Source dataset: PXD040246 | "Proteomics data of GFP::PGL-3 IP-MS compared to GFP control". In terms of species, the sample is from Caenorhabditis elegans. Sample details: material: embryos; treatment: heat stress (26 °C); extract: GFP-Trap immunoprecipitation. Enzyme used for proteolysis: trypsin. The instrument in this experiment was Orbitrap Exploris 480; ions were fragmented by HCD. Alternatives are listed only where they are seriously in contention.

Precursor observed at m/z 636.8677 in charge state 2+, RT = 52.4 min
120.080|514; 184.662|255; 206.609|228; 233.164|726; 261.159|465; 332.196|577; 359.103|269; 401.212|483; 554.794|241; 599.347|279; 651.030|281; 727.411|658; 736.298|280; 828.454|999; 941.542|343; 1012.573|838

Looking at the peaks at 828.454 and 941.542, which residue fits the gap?
The residue mass of leucine or isoleucine (L/I) is 113.084, which matches the gap of 113.088.

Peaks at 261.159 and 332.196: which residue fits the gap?
Between the peaks lies a gap of 71.037, matching alanine (A), for which the residue mass is 71.037.

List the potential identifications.
* LFALTQVVPER 99%

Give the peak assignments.
imm F = 120.080, a2 = 233.164, b2 = 261.159, b3 = 332.196, y3 = 401.212, y5 = 599.347, y6 = 727.411, y7 = 828.454, y8 = 941.542, y9 = 1012.573

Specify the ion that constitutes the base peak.
mz=828.454; ion=y7; description=the last 7 residues (TQVVPER), charge 1+

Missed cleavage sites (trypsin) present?
It has none.